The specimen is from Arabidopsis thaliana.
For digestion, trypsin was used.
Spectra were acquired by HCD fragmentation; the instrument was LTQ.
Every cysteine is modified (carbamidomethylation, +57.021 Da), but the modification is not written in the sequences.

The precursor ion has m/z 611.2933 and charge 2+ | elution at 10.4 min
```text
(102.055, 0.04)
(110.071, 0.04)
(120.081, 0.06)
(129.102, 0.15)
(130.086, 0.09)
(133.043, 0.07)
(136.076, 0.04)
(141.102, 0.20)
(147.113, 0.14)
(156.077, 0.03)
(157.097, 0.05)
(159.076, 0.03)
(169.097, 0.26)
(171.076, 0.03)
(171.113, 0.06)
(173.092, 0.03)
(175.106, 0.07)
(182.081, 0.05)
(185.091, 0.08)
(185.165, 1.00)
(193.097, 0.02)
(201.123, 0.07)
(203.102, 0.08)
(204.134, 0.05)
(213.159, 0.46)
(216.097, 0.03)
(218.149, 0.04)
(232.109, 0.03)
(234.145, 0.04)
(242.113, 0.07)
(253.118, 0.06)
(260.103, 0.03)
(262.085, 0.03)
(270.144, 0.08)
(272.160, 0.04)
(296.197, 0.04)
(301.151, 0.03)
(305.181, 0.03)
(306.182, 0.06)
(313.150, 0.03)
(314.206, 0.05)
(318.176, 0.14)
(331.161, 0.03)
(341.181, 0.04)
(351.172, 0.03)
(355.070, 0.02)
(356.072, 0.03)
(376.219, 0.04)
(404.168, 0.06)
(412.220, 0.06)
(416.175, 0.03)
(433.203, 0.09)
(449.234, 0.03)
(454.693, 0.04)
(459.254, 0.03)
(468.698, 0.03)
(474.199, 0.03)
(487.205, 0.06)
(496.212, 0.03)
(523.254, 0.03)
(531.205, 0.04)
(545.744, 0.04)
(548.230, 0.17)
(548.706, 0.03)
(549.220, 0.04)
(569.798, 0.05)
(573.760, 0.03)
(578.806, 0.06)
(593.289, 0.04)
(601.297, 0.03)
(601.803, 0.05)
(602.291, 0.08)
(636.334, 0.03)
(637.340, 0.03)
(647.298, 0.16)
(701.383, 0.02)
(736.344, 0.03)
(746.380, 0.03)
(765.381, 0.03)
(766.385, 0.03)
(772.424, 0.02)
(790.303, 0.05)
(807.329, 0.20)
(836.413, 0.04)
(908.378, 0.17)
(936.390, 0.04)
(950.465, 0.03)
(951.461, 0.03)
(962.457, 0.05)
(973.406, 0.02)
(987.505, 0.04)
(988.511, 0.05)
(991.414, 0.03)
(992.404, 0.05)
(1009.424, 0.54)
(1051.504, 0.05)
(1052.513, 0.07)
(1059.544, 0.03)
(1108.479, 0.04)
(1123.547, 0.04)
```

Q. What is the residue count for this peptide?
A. Length: 11 residues.

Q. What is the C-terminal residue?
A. That is lysine (K).

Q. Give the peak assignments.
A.
147.113  y1 +K
204.134  y2 +G
318.176  y3 +N
433.203  y4 +D
548.230  y5 +D
647.298  y6 +V
807.329  y7 +C
404.168  y7++
908.378  y8 +T
454.693  y8++
1009.424  y9 +T
213.159  b2 +IV
314.206  b3 +T
129.102  y1-H2O
130.086  y1-NH3
301.151  y3-NH3
416.175  y4-NH3
531.205  y5-NH3
790.303  y7-NH3
991.414  y9-H2O
992.404  y9-NH3
496.212  y9-H2O++
545.744  y10-H2O++
296.197  b3-H2O
185.165  a2
602.291  prec-H2O++
175.106  int. TT-CO
185.091  int. TT-H2O
201.123  int. VT
203.102  int. TT
262.085  int. TC
133.043  Imm-C(cam)

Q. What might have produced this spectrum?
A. IVTTCVDDNGK
Estimated confidence: 99%
Lower-ranked matches: none in contention

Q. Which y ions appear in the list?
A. y1, y2, y3, y4, y5, y6, y7, y8 and y9.